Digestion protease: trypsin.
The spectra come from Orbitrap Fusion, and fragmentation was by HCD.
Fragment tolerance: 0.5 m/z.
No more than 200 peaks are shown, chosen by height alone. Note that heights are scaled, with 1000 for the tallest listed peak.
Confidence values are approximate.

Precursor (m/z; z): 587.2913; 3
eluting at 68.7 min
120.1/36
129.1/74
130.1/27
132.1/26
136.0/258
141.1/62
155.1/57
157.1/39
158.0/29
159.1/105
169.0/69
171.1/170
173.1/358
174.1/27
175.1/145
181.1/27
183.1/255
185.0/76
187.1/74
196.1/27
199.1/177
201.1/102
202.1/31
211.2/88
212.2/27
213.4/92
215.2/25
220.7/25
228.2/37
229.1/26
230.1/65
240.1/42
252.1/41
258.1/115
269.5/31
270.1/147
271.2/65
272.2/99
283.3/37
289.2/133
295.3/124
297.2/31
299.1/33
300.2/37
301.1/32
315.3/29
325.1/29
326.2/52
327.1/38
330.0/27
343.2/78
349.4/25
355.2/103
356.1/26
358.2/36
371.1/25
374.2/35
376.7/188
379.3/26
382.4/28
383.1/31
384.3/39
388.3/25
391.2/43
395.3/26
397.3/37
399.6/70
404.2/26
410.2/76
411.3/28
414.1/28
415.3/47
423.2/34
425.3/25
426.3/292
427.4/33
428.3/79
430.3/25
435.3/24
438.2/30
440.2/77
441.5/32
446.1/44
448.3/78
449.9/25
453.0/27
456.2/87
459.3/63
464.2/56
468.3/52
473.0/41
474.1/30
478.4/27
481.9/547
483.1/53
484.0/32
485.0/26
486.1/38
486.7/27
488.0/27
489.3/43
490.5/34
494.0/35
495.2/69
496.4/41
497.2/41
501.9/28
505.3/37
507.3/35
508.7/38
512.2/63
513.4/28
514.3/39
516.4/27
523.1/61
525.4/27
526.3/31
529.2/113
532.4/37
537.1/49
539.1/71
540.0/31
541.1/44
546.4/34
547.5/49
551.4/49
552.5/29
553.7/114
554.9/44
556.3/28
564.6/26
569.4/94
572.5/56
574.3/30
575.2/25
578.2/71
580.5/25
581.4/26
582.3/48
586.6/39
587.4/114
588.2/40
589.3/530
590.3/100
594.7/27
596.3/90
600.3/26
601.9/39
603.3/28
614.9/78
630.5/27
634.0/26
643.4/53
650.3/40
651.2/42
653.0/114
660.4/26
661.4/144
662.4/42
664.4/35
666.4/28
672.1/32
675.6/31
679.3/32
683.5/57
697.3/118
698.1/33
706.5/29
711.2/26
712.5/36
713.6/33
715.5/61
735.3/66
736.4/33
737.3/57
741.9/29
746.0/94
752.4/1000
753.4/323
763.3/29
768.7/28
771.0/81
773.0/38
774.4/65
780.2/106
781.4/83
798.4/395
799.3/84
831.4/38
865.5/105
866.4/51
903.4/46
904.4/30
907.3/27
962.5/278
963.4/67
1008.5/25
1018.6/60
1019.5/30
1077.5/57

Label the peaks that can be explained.
y(1) +R (175.1), y(2) +N (289.2), y(3) +H (426.3), y(4) +Y (589.3), y(4)(2+) (295.3), y(5) +Y (752.4), y(5)(2+) (376.7), y(6) +I (865.5), y(7) +P (962.5), y(7)(2+) (481.9), y(8) +D (1077.5), y(9)(2+) +N (596.3), y(10)(2+) +L (653.0), y(11)(2+) +W (746.0), y(13)(3+) +PA (553.7), b(2) +TP (199.1), b(3) +A (270.1), b(4) +W (456.2), b(5) +L (569.4), b(7) +ND (798.4), b(9) +PI (1008.5), y(2)-17 (272.2), a(2) (171.1), Imm-Y (136.0), Imm-W (159.1), y(3) isotope (427.4), y(4) isotope (590.3), y(5) isotope (753.4), b(7) isotope (799.3), y(6) isotope (866.4), y(7) isotope (963.4)

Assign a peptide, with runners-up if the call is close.
TPAWLNDPIYYHNR
Confidence: firm, 99%
Runners-up: -

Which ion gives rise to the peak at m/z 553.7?
At m/z 553.7: y(13)(3+), corresponding to the last 13 residues (PAWLNDPIYYHNR), charge 3+.

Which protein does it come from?
Alpha-amylase (NS319_09080, A0A147HY11, Sphingomonas sanguinis), residues 230 to 243 (other genes whose proteins hold it: 4).